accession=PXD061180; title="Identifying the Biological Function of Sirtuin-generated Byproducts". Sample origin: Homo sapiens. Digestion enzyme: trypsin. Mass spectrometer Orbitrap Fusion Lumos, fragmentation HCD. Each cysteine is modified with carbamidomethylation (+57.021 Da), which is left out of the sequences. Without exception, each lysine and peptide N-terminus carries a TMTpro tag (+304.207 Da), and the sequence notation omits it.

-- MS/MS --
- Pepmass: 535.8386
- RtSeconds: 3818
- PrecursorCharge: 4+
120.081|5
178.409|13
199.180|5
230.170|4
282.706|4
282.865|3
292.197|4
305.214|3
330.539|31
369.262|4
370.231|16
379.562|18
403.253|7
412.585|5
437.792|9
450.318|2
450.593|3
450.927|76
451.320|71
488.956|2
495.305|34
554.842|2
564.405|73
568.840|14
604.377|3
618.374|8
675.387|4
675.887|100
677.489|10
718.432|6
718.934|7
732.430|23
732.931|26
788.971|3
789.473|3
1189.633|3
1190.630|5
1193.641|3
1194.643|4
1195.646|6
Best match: KHDFVDLIIK [0.99]
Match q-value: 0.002
From protein: Serine/threonine-protein phosphatase 6 regulatory subunit 3 (PPP6R3, Q5H9R7)
Position in protein: 146-155
Organism: Homo sapiens
Fragment assignments: y1 (451.320); y2 (564.405); y2²⁺ (282.706); y3 (677.489); b1²⁺ (369.262); b2²⁺ (437.792); b2³⁺ (292.197); b3²⁺ (495.305); b3³⁺ (330.539); b4²⁺ (568.840); b4³⁺ (379.562); b5²⁺ (618.374); b5³⁺ (412.585); b6²⁺ (675.887); b6³⁺ (450.927); b7²⁺ (732.430); b8²⁺ (788.971); Imm-F (120.081); cleaved tag (305.214); b7²⁺ M+1 (732.931); b8²⁺ M+1 (789.473)